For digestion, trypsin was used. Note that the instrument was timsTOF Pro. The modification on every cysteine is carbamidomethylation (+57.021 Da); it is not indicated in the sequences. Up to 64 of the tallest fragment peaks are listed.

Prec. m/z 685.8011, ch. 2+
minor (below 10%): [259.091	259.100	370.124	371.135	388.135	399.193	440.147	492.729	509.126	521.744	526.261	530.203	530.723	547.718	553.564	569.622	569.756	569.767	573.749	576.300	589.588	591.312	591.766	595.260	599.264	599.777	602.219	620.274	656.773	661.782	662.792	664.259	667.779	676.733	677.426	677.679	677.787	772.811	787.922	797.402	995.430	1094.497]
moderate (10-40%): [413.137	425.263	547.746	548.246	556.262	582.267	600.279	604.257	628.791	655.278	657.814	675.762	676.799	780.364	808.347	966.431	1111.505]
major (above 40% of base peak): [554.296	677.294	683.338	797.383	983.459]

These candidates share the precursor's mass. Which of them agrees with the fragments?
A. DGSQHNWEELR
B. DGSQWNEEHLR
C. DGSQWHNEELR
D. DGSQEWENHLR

Answer B: DGSQWNEEHLR. Ion matches (b and y): 3 for A, 8 for B, 5 for C and 4 for D.

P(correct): 0.99
Peak annotations: 259.09 -> internal-EE, 399.19 -> y6++, 425.26 -> y3, 547.75 -> y8-NH3++, 554.30 -> y4, 556.26 -> y8++, 599.78 -> y9++, 676.80 -> precursor-H2O++, 677.29 -> precursor-NH3++, 683.34 -> y5, 780.36 -> y6-NH3, 797.38 -> y6, 966.43 -> y7-NH3, 983.46 -> y7, 1094.50 -> y8-NH3, 1111.51 -> y8